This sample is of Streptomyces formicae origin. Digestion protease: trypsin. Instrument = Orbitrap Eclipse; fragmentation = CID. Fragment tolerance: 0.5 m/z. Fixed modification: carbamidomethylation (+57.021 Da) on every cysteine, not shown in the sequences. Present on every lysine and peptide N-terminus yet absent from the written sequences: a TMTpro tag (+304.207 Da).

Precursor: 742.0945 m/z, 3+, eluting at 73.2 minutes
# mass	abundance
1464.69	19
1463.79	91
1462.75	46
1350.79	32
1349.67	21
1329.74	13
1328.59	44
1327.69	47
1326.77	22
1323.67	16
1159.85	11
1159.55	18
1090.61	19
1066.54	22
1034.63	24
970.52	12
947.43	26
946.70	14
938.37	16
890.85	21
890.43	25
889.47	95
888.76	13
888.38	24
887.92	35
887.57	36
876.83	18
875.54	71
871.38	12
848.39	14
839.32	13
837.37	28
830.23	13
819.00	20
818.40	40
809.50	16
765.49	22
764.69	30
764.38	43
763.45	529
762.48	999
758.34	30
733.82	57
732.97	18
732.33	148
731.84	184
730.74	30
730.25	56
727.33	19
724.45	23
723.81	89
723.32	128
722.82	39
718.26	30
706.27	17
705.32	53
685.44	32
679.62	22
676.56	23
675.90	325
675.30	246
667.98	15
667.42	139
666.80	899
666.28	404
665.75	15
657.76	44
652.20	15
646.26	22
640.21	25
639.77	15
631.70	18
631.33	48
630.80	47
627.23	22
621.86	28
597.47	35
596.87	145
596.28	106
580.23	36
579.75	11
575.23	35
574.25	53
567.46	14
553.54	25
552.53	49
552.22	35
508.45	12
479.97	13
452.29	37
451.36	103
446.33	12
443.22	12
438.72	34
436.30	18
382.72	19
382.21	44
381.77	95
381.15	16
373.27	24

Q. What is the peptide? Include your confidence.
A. {"DDAVLASNTSAIPITK": "99%"}

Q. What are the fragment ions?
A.
* 451.36 = y1
* 762.48 = y4
* 381.77 = y4 2+
* 875.54 = y5
* 705.32 = b4
* 818.40 = b5
* 889.47 = b6
* 596.28 = b9 2+
* 1349.67 = b11
* 675.30 = b11 2+
* 1462.75 = b12
* 731.84 = b12 2+
* 887.57 = b15 2+
* 630.80 = b10-H2O 2+
* 666.80 = b11-H2O 2+
* 722.82 = b12-H2O 2+
* 452.29 = y1 M+1
* 706.27 = b4 M+1
* 763.45 = y4 M+1
* 890.43 = b6 M+1